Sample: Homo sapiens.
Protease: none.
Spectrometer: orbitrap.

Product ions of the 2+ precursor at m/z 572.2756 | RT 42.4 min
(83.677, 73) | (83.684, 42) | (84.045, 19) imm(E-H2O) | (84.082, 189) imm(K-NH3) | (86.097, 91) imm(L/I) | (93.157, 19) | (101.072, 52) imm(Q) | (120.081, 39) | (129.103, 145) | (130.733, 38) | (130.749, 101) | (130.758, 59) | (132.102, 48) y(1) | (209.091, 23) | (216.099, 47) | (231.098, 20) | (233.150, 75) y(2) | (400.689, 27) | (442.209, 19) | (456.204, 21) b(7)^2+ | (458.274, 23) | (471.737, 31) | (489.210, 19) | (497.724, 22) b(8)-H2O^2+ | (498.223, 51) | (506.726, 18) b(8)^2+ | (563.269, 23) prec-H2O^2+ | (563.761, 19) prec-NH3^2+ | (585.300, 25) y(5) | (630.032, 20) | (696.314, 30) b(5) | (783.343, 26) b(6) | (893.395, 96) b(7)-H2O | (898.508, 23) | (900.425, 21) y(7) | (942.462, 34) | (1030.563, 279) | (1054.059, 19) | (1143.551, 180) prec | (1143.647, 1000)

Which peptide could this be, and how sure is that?
KDWEHSQTL
Reliability: secure

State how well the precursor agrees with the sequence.
Against the calculated m/z of 572.2751, the error is +0.9 ppm.

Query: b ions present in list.
b5, b6, b7 and b8.